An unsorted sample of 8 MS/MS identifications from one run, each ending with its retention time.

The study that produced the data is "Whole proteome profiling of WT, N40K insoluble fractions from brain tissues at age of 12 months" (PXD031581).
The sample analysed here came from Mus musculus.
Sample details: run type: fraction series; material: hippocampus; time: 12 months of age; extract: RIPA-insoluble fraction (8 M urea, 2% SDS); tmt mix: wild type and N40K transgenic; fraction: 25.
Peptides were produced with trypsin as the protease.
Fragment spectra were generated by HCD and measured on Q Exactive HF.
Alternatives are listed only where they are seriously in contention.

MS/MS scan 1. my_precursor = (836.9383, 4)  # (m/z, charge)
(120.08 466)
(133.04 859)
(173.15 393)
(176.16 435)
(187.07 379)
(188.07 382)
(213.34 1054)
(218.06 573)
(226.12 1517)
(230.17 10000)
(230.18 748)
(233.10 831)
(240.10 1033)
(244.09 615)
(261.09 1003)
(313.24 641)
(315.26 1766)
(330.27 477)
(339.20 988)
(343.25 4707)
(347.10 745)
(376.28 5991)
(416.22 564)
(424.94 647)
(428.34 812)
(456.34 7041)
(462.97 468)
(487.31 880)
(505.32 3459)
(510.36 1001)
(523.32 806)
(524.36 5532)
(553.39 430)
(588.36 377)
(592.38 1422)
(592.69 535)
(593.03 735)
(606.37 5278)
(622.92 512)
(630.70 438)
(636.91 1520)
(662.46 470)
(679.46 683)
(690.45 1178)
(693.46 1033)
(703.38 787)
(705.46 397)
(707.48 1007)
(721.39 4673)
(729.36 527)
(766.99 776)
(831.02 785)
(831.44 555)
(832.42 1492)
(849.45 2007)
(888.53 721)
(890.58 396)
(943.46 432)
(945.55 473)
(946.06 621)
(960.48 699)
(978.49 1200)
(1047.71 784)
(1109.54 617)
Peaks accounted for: 376.28: y1 +K(+229.16) | 505.32: y2 +E | 606.37: y3 +T | 721.39: y4 +D | 849.45: y5 +Q | 978.49: y6 +E | 1109.54: y7 +M | 343.25: b1 +(+229.16)-L | 456.34: b2 +L | 553.39: b3 +P | 690.45: b4 +H | 1047.71: b5 +K(+229.16) | 524.36: b5(2+) | 636.91: b7(2+) +PQ | 424.94: b7(3+) | 693.46: b8(2+) +L | 766.99: b9(2+) +F | 831.02: b10(2+) +Q | 888.53: b11(2+) +D | 592.69: b11(3+) | 945.55: b12(2+) +N | 630.70: b12(3+) | 487.31: y2-H2O | 588.36: y3-H2O | 703.38: y4-H2O | 831.44: y5-H2O | 416.22: y5-H2O(2+) | 960.48: y6-H2O | 315.26: a1 | 428.34: a2 | 662.46: a4 | 187.07: internal-GE | 218.06: internal-C(+57.02)G | 226.12: internal-PQ | 233.10: internal-EM-CO | 244.09: internal-QD | 261.09: internal-EM | 339.20: internal-PQL | 347.10: internal-C(+57.02)GE | 592.38: internal-PHK(+229.16) | 705.46: internal-LPHK(+229.16) | 729.36: internal-PQLFQD | 120.08: imm F | 133.04: imm C(cam) | 230.17: whole tag | 593.03: b11(3+) 13C | 946.06: b12(2+) 13C
Sequence: (+229.16)-LLPHK(+229.16)PQLFQDNC(+57.02)GEMEQDTEK(+229.16), 99%
Elution time: 75.0 minutes

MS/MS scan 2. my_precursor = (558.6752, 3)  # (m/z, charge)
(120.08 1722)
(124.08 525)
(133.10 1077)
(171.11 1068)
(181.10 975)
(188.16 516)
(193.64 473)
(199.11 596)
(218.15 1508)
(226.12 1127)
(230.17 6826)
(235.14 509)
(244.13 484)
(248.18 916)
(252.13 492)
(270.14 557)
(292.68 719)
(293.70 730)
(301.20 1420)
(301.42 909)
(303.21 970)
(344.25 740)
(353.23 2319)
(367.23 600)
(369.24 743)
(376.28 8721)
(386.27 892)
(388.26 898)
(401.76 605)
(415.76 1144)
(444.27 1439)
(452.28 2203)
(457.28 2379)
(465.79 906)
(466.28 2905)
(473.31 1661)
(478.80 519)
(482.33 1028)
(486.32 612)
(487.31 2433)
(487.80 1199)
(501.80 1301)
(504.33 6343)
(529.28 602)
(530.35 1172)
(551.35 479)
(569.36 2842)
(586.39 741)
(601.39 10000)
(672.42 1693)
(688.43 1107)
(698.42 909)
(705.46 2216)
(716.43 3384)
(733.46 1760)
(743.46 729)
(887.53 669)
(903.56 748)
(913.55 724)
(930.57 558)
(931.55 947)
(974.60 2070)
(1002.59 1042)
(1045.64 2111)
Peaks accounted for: 376.28: y1 +K(+229.16) | 504.33: y2 +Q | 601.39: y3 +P | 301.20: y3(2+) | 672.42: y4 +A | 743.46: y5 +A | 386.27: b1 +(+229.16)-R | 193.64: b1(2+) | 586.39: b3 +IS | 293.70: b3(2+) | 733.46: b4 +F | 367.23: b4(2+) | 415.76: b5(2+) +P | 931.55: b6 +T | 466.28: b6(2+) | 1002.59: b7 +A | 501.80: b7(2+) | 486.32: y2-H2O | 487.31: y2-NH3 | 292.68: y3-NH3(2+) | 482.33: b2-NH3 | 569.36: b3-NH3 | 716.43: b4-NH3 | 913.55: b6-H2O | 457.28: b6-H2O(2+) | 705.46: a4 | 903.56: a6 | 974.60: a7 | 171.11: internal-PT-CO | 181.10: internal-PT-H2O | 199.11: internal-PT | 226.12: internal-PQ | 244.13: internal-TAA | 252.13: internal-PTA-H2O | 270.14: internal-PTA | 120.08: imm F | 230.17: whole tag
Sequence: (+229.16)-RISFPTAAPQK(+229.16), 99%
Elution time: 53.8 minutes

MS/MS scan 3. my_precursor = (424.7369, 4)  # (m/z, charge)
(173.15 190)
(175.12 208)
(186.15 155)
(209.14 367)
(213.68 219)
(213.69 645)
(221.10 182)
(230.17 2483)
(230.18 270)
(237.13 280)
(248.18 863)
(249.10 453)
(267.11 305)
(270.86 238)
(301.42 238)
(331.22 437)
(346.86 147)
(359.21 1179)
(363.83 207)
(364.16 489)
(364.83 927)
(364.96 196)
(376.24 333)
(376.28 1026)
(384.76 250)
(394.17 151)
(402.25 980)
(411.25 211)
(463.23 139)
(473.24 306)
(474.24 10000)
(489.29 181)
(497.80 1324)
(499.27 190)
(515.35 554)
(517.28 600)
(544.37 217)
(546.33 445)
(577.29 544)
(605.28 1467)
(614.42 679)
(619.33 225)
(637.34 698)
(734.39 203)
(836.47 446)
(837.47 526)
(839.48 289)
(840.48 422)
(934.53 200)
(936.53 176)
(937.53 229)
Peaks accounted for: 376.28: y1 +K(+229.16) | 384.76: y4(2+) +HVR | 497.80: y6(2+) +PE | 546.33: y7(2+) +P | 359.21: b1 +(+229.16)-E | 474.24: b2 +D | 605.28: b3 +M | 515.35: y2-NH3 | 614.42: y3-NH3 | 376.24: y4-NH3(2+) | 489.29: y6-NH3(2+) | 331.22: a1 | 577.29: a3 | 209.14: internal-HV-CO | 237.13: internal-HV | 249.10: internal-EH-H2O | 267.11: internal-EH | 364.16: internal-PEH | 463.23: internal-PEHV | 619.33: internal-PEHVR | 230.17: whole tag
Sequence: (+229.16)-EDMPPEHVRK(+229.16), 99%
Elution time: 25.3 minutes

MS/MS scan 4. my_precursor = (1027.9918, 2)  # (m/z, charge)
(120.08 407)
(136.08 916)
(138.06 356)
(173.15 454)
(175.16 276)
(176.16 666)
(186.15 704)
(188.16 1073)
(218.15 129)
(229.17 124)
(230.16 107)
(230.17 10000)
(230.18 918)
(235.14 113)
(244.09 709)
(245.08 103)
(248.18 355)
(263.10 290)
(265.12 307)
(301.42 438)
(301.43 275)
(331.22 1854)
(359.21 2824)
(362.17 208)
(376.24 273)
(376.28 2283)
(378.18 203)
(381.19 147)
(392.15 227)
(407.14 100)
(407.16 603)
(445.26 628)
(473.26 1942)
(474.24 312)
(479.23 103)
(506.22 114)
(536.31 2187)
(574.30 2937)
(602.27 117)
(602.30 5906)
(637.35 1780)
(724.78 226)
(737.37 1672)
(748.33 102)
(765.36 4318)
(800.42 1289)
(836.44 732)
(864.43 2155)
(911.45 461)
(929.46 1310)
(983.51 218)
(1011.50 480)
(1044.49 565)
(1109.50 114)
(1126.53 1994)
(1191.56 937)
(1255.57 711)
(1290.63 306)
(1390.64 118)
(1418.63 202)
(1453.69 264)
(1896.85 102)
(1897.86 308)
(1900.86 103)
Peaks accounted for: 376.28: y1 +K(+229.16) | 536.31: y2 +C(+57.02) | 637.35: y3 +T | 800.42: y4 +Y | 929.46: y5 +E | 1044.49: y6 +D | 1191.56: y7 +F | 1290.63: y8 +V | 1453.69: y9 +Y | 359.21: b1 +(+229.16)-E | 473.26: b2 +N | 602.30: b3 +E | 765.36: b4 +Y | 864.43: b5 +V | 1011.50: b6 +F | 1126.53: b7 +D | 1255.57: b8 +E | 1418.63: b9 +Y | 911.45: y5-H2O | 748.33: b4-NH3 | 1109.50: b7-NH3 | 331.22: a1 | 445.26: a2 | 574.30: a3 | 737.37: a4 | 836.44: a5 | 983.51: a6 | 1390.64: a9 | 244.09: internal-NE | 245.08: internal-DE | 263.10: internal-FD | 265.12: internal-YT | 362.17: internal-VFD | 392.15: internal-FDE | 407.16: internal-NEY | 506.22: internal-NEYV | 120.08: imm F | 136.08: imm Y | 230.17: whole tag
Sequence: (+229.16)-ENEYVFDEYTC(+57.02)K(+229.16), 99%
Elution time: 67.2 minutes

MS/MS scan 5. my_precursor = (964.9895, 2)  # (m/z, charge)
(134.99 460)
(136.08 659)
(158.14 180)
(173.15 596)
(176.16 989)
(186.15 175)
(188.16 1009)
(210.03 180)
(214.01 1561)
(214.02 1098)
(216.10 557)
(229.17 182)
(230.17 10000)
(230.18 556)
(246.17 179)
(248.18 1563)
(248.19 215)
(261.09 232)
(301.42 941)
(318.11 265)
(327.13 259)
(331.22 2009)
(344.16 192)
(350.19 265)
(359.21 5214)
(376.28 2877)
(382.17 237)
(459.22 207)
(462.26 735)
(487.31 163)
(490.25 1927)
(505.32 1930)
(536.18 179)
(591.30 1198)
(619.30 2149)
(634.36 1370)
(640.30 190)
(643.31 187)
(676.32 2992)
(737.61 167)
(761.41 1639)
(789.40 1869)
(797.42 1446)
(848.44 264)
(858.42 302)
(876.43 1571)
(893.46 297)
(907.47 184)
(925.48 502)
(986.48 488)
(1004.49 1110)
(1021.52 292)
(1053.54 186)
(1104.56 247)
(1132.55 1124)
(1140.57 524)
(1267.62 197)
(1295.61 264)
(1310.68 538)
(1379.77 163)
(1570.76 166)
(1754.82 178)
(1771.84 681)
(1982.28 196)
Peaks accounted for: 376.28: y1 +K(+229.16) | 505.32: y2 +E | 634.36: y3 +E | 797.42: y4 +Y | 925.48: y5 +Q | 1053.54: y6 +Q | 1140.57: y7 +S | 1310.68: y9 +GL | 1570.76: y11 +ME | 359.21: b1 +(+229.16)-E | 490.25: b2 +M | 619.30: b3 +E | 676.32: b4 +G | 789.40: b5 +L | 876.43: b6 +S | 1004.49: b7 +Q | 1132.55: b8 +Q | 1295.61: b9 +Y | 487.31: y2-H2O | 907.47: y5-H2O | 858.42: b6-H2O | 986.48: b7-H2O | 331.22: a1 | 462.26: a2 | 591.30: a3 | 761.41: a5 | 848.44: a6 | 1104.56: a8 | 1267.62: a9 | 216.10: internal-SQ | 261.09: internal-ME | 318.11: internal-MEG | 344.16: internal-SQQ | 136.08: imm Y | 230.17: whole tag
Sequence: (+229.16)-EMEGLSQQYEEK(+229.16), 99%
Elution time: 49.8 minutes

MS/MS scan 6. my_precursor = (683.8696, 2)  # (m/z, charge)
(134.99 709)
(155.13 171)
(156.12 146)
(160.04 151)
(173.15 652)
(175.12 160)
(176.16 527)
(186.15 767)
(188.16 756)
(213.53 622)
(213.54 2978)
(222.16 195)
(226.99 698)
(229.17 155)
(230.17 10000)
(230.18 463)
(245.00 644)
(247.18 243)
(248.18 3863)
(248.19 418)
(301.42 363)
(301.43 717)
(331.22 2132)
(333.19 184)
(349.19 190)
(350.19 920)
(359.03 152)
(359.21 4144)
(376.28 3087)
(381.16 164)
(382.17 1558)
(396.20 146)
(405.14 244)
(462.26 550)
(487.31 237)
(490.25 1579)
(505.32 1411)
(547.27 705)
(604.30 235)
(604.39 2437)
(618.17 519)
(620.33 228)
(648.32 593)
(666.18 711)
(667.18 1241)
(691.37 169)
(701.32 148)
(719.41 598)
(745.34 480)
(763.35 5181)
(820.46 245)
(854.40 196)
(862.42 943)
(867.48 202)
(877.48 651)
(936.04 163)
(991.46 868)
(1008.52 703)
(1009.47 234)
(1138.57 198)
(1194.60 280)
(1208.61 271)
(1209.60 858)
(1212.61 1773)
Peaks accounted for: 376.28: y1 +K(+229.16) | 505.32: y2 +E | 604.39: y3 +V | 719.41: y4 +D | 820.46: y5 +T | 877.48: y6 +G | 1008.52: y7 +M | 359.21: b1 +(+229.16)-E | 490.25: b2 +M | 547.27: b3 +G | 648.32: b4 +T | 763.35: b5 +D | 862.42: b6 +V | 991.46: b7 +E | 487.31: y2-H2O | 745.34: b5-H2O | 331.22: a1 | 462.26: a2 | 620.33: a4 | 405.14: internal-MGTD | 230.17: whole tag
Sequence: (+229.16)-EMGTDVEK(+229.16), 99%
Elution time: 31.6 minutes

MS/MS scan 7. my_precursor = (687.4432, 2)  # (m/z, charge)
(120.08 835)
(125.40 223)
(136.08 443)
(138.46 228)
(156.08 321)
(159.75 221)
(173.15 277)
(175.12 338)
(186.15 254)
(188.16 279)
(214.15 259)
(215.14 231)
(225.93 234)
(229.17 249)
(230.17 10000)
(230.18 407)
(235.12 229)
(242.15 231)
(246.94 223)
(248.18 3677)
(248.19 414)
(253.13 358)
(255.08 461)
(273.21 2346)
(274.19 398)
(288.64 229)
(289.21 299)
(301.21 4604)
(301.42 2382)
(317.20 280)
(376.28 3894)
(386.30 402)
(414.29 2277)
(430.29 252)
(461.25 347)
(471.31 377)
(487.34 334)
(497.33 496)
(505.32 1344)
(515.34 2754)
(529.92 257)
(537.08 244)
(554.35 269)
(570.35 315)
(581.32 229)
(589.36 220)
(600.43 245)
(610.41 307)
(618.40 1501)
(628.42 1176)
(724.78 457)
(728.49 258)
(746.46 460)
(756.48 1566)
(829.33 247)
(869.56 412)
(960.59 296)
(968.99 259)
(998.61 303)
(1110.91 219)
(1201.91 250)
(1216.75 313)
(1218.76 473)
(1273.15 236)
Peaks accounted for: 376.28: y1 +K(+229.16) | 505.32: y2 +E | 618.40: y3 +L | 746.46: y4 +Q | 960.59: y6 +TL | 301.21: b1 +(+229.16)-A | 414.29: b2 +L | 515.34: b3 +T | 628.42: b4 +L | 756.48: b5 +Q | 869.56: b6 +L | 998.61: b7 +E | 497.33: b3-H2O | 610.41: b4-H2O | 273.21: a1 | 386.30: a2 | 487.34: a3 | 600.43: a4 | 728.49: a5 | 214.15: internal-LQ-CO | 215.14: internal-LT | 242.15: internal-LQ | 230.17: whole tag
Sequence: (+229.16)-ALTLQLEK(+229.16), 99%
Elution time: 75.7 minutes

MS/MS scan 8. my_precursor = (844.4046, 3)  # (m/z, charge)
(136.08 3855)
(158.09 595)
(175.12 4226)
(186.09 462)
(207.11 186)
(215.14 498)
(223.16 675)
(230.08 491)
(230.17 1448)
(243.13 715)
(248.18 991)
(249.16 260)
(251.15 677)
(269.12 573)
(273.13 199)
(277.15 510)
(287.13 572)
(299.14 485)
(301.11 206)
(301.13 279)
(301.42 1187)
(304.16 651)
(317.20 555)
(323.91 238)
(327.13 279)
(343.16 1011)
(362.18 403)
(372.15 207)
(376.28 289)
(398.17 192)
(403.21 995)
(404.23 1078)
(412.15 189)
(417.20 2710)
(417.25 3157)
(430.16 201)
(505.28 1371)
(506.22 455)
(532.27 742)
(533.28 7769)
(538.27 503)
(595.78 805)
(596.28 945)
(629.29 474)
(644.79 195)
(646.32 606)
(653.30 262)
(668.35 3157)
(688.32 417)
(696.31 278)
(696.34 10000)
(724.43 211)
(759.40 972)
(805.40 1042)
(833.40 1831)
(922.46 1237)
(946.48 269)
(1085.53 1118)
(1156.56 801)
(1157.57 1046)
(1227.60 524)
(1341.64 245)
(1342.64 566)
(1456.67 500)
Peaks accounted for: 175.12: y1 +R | 304.16: y2 +E | 417.25: y3 +L | 532.27: y4 +D | 646.32: y5 +N | 759.40: y6 +L | 922.46: y7 +Y | 1085.53: y8 +Y | 1156.56: y9 +A | 1227.60: y10 +A | 1341.64: y11 +N | 1456.67: y12 +D | 317.20: b1 +(+229.16)-S | 404.23: b2 +S | 533.28: b3 +E | 696.34: b4 +Y | 833.40: b5 +H | 417.20: b5(2+) | 946.48: b6 +L | 538.27: b7(2+) +E | 595.78: b8(2+) +D | 688.32: b10(2+) +NA | 158.09: y1-NH3 | 287.13: y2-NH3 | 629.29: y5-NH3 | 505.28: a3 | 668.35: a4 | 805.40: a5 | 186.09: internal-NA | 215.14: internal-LE-CO | 223.16: internal-HL-CO | 230.08: internal-DN | 243.13: internal-LE | 249.16: internal-YL-CO | 251.15: internal-HL | 273.13: internal-YH-CO | 277.15: internal-YL | 299.14: internal-YY-CO | 301.11: internal-DNA | 301.13: internal-YH | 327.13: internal-YY | 343.16: internal-LND | 372.15: internal-DNAA | 398.17: internal-AYY | 430.16: internal-EDNA | 506.22: internal-YLND | 136.08: imm Y | 230.17: whole tag | 596.28: b8(2+) 13C | 1157.57: y9 13C
Sequence: (+229.16)-SSEYHLEDNAAYYLNDLER, 99%
Elution time: 83.1 minutes